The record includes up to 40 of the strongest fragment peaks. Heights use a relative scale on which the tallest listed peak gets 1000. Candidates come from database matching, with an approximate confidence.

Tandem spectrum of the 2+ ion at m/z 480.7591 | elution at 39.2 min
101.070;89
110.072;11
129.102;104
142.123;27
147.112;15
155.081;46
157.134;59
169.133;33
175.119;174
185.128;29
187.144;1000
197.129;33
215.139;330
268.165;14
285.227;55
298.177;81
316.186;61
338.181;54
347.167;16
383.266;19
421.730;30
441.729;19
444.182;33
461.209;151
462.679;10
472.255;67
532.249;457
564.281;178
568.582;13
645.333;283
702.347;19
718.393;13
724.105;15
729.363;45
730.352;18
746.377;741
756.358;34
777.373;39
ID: TLTLANGDR
Estimated confidence: secure
Not ruled out: none
Modifications: none | Calculated monoisotopic mass: 959.5036 Da | Precursor error: +0.0 ppm | Cleavages seen: 6 of 8 | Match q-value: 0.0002 | Observed mass: 959.504 Da
Ions assigned:
101.070;89 ?
110.072;11 ?
129.102;104 ?
142.123;27 ?
147.112;15 ?
155.081;46 ?
157.134;59 internal LA-28
169.133;33 ?
175.119;174 y_1
185.128;29 internal LA
187.144;1000 a_2
197.129;33 b_2-18
215.139;330 b_2
268.165;14 ?
285.227;55 ?
298.177;81 b_3-18
316.186;61 b_3
338.181;54 ?
347.167;16 y_3
383.266;19 ?
421.730;30 ?
441.729;19 ?
444.182;33 y_4-17
461.209;151 y_4
462.679;10 ?
472.255;67 ?
532.249;457 y_5
564.281;178 ?
568.582;13 ?
645.333;283 y_6
702.347;19 ?
718.393;13 ?
724.105;15 ?
729.363;45 ?
730.352;18 ?
746.377;741 y_7
756.358;34 ?
777.373;39 ?

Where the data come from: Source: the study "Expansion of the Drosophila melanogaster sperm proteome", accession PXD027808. Species sampled: Drosophila melanogaster. The sample: strain: w1118; material: sperm from seminal vesicles; time: 7 days old; medium: cornmeal medium. Digested with trypsin. Acquisition was done on Q Exactive.